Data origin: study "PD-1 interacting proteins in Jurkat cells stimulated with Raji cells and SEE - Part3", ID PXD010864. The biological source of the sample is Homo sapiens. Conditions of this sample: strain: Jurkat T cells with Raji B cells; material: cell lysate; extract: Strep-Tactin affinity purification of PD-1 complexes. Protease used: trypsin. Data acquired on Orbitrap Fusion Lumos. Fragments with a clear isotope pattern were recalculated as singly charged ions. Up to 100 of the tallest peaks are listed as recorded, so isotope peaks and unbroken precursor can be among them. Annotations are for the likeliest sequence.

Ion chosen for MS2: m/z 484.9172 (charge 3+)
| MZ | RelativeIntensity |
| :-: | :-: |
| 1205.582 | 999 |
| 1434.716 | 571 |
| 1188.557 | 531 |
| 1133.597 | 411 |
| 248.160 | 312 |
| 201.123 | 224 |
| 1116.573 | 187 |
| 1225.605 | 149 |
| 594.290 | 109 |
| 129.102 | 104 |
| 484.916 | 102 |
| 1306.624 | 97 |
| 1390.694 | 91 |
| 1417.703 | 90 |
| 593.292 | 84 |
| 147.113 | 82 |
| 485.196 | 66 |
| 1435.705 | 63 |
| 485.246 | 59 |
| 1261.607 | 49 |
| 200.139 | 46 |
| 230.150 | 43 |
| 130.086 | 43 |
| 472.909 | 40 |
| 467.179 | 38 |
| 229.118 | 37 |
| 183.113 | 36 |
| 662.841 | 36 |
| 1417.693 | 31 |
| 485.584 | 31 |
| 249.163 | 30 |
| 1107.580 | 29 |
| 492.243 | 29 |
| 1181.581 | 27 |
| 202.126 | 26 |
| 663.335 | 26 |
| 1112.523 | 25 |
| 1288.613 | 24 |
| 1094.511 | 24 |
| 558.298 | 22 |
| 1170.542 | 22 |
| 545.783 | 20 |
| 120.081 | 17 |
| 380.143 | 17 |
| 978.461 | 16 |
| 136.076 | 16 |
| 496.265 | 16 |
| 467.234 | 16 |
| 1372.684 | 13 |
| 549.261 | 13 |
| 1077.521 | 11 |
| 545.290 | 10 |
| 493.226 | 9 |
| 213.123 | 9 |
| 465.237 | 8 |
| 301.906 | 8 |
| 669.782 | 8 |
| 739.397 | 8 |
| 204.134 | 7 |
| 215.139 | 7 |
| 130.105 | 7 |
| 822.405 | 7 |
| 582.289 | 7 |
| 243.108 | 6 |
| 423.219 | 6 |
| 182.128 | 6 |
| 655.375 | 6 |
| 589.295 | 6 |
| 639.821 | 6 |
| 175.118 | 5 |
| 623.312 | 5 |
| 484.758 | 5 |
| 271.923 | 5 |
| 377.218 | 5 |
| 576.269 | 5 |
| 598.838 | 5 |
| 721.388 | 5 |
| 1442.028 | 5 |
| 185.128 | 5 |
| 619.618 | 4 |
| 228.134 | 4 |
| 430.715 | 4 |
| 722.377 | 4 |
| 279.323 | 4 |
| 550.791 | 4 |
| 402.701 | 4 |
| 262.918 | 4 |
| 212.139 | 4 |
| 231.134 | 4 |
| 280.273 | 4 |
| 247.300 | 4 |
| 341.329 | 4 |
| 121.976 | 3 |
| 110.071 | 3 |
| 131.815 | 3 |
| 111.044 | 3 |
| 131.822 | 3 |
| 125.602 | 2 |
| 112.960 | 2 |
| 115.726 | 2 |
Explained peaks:
129.102	y1-H2O
130.086	y1-NH3
130.105	y1-H2O isotope
147.113	y1
185.128	LA internal
200.139	a2
228.134	b2
230.150	y2-H2O
231.134	y2-NH3
248.160	y2
249.163	y2 isotope
484.916	prec 3+
662.841	y12 2+
1094.511	y10-H2O
1112.523	y10
1188.557	b11-NH3
1205.582	b11
1225.605	y11
1288.613	b12-H2O
1306.624	b12
ID: QVLALQSQLADTK, carrying a calcium ion in place of two protons (+37.947 Da) at an undetermined site - speculative